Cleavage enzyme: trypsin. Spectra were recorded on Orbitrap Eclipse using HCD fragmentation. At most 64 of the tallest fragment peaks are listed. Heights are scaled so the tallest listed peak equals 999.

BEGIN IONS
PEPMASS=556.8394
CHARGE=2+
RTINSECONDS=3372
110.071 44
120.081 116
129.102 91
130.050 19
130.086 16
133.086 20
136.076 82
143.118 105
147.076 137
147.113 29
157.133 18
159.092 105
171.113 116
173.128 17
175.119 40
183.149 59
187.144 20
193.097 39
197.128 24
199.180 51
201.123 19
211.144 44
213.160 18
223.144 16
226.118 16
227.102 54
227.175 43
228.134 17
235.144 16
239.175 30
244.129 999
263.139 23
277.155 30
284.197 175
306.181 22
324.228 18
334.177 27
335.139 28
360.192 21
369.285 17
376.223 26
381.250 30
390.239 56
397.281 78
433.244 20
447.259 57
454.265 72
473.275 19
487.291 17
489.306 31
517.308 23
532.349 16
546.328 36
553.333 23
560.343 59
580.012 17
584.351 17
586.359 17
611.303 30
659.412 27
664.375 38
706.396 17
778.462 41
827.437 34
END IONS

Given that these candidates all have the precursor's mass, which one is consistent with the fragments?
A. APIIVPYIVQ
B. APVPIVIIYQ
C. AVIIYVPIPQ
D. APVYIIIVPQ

Option C. Count of matched b and y ions: 1 for A, 1 for B, 9 for C and 2 for D.

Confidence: 99%
Fragment annotation:
130.050: y1-17
136.076: imm. Y
143.118: a2
147.076: y1
171.113: b2
183.149: internal-PI-28
197.128: internal-VP
199.180: internal-II-28
211.144: internal-PI
213.160: internal-VI
226.118: y2-18
227.102: y2-17
227.175: internal-II
235.144: internal-YV-28
244.129: y2
263.139: internal-YV
277.155: internal-IY
284.197: b3
360.192: internal-YVP
369.285: a4
376.223: internal-IYV
390.239: internal-IIY
397.281: b4
454.265: y4
473.275: internal-IYVP
489.306: internal-VIIY
532.349: a5
553.333: y5
560.343: b5
659.412: b6